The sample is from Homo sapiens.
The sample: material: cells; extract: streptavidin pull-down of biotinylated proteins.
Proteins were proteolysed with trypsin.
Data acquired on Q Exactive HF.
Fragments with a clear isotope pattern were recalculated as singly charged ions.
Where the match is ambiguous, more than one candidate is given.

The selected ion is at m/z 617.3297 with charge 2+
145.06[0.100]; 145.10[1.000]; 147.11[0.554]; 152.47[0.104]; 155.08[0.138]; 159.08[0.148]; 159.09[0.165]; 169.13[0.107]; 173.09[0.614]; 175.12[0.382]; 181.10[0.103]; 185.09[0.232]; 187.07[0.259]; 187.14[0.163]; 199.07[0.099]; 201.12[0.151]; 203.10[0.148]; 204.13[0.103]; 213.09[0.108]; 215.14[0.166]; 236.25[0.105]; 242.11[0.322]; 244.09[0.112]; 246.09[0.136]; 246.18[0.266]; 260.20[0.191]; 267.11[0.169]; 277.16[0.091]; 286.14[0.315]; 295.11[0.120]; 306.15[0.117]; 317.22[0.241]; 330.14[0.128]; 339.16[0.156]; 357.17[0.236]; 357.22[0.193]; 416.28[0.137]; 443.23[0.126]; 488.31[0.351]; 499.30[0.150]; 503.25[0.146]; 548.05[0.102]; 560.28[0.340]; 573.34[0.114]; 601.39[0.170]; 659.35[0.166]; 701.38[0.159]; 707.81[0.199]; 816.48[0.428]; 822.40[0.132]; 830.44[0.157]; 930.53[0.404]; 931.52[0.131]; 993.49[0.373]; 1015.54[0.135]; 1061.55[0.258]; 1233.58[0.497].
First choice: TAMNSQILEVK
Est. probability: 0.99
Other contenders: none in contention
PTMs: none | Calculated monoisotopic mass: 1232.6435 Da | Bonds covered: 7 of 10
Peak labels:
mz,ion
147.11,y1
246.18,y2
488.31,y4
601.39,y5
816.48,y7
930.53,y8
1061.55,y9
173.09,b2
357.22,y3-H2O
155.08,b2-H2O
145.10,a2
443.23,NSQI internal